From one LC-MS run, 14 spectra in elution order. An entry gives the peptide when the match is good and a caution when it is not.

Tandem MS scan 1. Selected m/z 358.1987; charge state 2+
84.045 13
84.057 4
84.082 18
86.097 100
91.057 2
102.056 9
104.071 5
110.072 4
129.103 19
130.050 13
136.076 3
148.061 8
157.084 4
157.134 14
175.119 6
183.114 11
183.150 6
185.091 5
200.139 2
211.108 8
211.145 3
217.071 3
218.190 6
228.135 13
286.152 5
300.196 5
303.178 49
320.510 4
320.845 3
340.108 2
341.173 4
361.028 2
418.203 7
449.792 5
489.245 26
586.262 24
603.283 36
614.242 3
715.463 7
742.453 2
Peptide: no confident match
Precursor neutral mass: 714.383 Da

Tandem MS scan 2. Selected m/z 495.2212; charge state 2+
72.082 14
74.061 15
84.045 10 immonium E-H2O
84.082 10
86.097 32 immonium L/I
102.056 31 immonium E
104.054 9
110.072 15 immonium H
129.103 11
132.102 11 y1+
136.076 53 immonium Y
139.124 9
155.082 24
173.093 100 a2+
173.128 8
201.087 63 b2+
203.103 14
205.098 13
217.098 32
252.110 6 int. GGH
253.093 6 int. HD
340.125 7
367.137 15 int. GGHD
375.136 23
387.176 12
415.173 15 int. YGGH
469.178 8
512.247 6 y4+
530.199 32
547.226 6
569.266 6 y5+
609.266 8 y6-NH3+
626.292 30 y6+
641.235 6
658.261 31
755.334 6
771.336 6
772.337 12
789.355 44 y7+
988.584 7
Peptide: AEYGGHDQI (confidence 0.95)
Modifications: none | Theoretical neutral mass: 988.4250 Da | Precursor mass error: +2.9 ppm | Bond coverage: 5 of 8 | Taxon: Homo sapiens | Precursor neutral mass: 988.428 Da

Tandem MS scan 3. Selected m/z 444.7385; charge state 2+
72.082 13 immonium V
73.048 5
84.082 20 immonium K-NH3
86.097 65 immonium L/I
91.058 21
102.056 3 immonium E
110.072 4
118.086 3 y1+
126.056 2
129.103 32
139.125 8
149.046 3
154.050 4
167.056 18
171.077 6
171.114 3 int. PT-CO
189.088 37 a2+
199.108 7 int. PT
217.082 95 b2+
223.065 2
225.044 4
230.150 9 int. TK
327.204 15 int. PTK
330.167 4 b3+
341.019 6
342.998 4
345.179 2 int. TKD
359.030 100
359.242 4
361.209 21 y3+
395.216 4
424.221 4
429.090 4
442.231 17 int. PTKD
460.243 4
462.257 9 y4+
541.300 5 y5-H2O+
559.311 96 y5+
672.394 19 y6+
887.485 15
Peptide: SEIPTKDV (confidence 0.90)
Modifications: none | Theoretical neutral mass: 887.4600 Da | Precursor mass error: +2.7 ppm | Bond coverage: 5 of 7 | Taxon: Homo sapiens | Precursor neutral mass: 887.462 Da

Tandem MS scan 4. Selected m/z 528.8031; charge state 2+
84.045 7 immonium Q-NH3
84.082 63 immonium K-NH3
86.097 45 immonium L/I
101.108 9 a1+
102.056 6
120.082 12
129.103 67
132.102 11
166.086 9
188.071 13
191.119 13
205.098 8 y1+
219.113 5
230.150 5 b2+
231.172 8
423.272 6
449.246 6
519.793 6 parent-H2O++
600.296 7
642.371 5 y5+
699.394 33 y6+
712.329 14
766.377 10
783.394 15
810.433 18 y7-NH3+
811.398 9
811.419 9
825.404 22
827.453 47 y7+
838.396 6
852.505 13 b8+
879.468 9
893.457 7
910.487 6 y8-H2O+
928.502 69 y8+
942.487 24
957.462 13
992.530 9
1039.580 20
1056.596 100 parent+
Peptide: KTQGPRALW (confidence 0.98)
Modifications: none | Theoretical neutral mass: 1055.5876 Da | Precursor mass error: +3.8 ppm | Bond coverage: 5 of 8 | Taxon: Homo sapiens | Precursor neutral mass: 1055.592 Da

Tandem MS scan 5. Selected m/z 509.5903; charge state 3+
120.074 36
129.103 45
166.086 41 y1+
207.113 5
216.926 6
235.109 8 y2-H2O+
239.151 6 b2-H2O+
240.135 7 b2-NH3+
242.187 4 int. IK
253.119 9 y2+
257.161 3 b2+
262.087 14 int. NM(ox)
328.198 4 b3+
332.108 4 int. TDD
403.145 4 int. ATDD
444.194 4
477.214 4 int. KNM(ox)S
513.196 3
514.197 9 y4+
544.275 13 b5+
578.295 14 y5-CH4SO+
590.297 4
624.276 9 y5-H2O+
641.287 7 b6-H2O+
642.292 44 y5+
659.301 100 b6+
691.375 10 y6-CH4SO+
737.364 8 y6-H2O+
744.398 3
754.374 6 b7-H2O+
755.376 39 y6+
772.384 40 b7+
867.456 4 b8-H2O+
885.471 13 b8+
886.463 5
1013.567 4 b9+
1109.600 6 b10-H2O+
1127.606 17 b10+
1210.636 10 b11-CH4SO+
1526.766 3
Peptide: KQATDDIIKNM(ox)SF (confidence 0.99)
Modifications: oxidation on M11 | Theoretical neutral mass: 1525.7446 Da | Precursor mass error: +2.9 ppm | Bond coverage: 10 of 12 | Taxon: Homo sapiens | Precursor neutral mass: 1525.749 Da

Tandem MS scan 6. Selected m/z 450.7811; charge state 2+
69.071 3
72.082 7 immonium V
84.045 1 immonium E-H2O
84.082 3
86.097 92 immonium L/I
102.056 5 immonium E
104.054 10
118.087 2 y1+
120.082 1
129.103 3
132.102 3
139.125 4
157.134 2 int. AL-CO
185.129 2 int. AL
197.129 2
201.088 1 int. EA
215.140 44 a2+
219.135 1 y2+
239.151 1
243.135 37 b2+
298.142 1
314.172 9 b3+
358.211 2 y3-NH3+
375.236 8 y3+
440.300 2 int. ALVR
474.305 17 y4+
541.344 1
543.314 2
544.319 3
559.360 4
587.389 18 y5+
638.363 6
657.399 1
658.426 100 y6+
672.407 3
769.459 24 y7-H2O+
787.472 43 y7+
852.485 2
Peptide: IEALVRTV (confidence 0.99)
Modifications: none | Theoretical neutral mass: 899.5440 Da | Precursor mass error: +4.0 ppm | Bond coverage: 7 of 7 | Taxon: Homo sapiens | Precursor neutral mass: 899.548 Da

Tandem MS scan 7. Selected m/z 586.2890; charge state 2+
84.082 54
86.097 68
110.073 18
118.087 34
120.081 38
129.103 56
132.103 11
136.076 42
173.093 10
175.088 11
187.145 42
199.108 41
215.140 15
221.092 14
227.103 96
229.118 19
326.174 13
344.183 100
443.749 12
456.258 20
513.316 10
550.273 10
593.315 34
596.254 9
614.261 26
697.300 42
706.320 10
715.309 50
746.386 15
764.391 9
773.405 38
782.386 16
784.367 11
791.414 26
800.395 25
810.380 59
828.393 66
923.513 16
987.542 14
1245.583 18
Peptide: no reliable match
Precursor neutral mass: 1170.563 Da

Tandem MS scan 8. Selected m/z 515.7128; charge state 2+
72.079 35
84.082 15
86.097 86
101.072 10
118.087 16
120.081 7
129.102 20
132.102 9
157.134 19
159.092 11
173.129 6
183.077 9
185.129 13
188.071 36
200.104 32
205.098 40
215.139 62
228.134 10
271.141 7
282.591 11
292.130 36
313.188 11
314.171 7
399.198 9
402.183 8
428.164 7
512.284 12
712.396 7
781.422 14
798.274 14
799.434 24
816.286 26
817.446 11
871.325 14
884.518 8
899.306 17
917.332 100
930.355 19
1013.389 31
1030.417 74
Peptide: no peptide assigned
Precursor neutral mass: 1029.411 Da

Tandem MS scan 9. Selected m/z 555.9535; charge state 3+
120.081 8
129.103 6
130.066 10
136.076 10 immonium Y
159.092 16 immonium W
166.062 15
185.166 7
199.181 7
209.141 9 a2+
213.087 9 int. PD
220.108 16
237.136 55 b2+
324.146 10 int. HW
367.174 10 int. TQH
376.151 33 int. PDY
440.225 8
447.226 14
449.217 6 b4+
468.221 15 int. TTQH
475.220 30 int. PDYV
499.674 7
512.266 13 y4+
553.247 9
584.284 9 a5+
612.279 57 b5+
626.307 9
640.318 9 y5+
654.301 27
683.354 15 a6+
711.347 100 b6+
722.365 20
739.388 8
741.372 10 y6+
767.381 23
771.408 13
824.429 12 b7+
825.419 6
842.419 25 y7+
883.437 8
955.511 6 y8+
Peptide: VHPDYVITTQHWLG (confidence 0.99)
Modifications: none | Theoretical neutral mass: 1664.8311 Da | Precursor mass error: +4.5 ppm | Bond coverage: 8 of 13 | Taxon: Homo sapiens | Precursor neutral mass: 1664.839 Da

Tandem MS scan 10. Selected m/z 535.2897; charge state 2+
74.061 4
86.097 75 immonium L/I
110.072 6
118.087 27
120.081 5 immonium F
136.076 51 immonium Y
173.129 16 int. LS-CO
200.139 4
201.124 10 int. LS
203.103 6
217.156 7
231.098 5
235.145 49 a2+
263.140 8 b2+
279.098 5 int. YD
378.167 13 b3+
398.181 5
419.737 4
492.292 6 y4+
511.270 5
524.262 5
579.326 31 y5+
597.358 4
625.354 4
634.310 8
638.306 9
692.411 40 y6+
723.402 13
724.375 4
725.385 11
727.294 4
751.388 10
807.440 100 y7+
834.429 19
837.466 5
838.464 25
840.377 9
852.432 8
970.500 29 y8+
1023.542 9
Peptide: VYDLSIRGF (confidence 0.95)
Modifications: none | Theoretical neutral mass: 1068.5604 Da | Precursor mass error: +4.2 ppm | Bond coverage: 5 of 8 | Taxon: Homo sapiens | Precursor neutral mass: 1068.565 Da

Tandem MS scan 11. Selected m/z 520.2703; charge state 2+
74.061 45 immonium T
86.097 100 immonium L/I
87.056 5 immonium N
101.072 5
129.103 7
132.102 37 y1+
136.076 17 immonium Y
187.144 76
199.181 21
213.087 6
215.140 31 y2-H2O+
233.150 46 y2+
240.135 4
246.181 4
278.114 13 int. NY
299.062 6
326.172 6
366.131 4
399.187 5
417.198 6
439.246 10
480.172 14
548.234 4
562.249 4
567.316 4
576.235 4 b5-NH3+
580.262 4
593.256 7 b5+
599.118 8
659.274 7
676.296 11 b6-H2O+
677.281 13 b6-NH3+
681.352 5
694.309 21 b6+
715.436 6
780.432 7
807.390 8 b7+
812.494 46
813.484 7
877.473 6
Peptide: SVENYTLTI (confidence 0.90)
Modifications: none | Theoretical neutral mass: 1038.5233 Da | Precursor mass error: +2.6 ppm | Bond coverage: 4 of 8 | Taxon: Homo sapiens | Precursor neutral mass: 1038.526 Da

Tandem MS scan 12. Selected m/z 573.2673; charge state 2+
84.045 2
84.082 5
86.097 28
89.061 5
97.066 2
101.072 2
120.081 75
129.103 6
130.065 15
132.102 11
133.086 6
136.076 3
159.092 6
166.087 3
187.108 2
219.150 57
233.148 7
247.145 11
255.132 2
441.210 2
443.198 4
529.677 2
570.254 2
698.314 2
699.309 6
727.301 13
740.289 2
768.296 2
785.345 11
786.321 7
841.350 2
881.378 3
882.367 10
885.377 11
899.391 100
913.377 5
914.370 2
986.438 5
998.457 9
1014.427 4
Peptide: unassigned
Precursor neutral mass: 1144.520 Da

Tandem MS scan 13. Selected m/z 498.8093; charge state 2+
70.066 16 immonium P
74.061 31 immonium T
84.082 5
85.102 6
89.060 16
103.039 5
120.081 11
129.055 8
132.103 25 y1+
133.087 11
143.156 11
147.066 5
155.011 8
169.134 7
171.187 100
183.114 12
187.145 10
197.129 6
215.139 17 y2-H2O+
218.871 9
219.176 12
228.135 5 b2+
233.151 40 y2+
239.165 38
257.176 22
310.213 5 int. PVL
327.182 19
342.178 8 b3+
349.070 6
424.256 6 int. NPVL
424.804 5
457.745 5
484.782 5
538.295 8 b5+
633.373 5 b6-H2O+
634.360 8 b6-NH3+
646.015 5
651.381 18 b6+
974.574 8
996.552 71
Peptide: QVNPVLLTL (confidence 0.95)
Modifications: none | Theoretical neutral mass: 995.6015 Da | Precursor mass error: +2.5 ppm | Bond coverage: 6 of 8 | Taxon: Homo sapiens | Precursor neutral mass: 995.604 Da

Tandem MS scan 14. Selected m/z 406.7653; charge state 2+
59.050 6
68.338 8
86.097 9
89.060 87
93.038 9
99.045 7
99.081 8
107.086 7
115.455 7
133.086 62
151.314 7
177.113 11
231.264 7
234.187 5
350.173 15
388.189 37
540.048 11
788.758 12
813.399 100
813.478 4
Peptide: unknown
Precursor neutral mass: 811.516 Da

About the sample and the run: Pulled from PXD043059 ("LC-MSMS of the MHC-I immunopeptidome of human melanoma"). The origin of the sample is Homo sapiens. Conditions of this sample: extract: MHC class I immunoprecipitated peptides. The experiment did not involve protease digestion of the sample. The instrument was orbitrap.